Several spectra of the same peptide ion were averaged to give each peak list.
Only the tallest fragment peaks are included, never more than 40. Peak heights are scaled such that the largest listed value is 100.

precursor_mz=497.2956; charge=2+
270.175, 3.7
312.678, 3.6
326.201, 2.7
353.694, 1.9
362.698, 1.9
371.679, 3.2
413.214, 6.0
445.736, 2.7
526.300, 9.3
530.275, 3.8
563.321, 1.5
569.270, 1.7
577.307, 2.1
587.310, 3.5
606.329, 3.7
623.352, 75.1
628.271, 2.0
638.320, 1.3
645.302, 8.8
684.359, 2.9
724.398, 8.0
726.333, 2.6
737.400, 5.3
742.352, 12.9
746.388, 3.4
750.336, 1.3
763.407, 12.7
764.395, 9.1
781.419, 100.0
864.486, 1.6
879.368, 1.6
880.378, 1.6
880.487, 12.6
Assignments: 270.175: b3, 353.694: y6-18^2, 362.698: y6^2, 413.214: y3, 526.300: y4, 606.329: y5-17, 623.352: y5, 724.398: y6, 763.407: y7-18, 764.395: y7-17, 781.419: y7, 880.487: y8
Call: LVGTPLTHR, confident, 99%
Chemical formula: C44H76N14O12; Residues the ladder does not order: T7-R9

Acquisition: Sample: Zea mays. The fragmentation method was CID.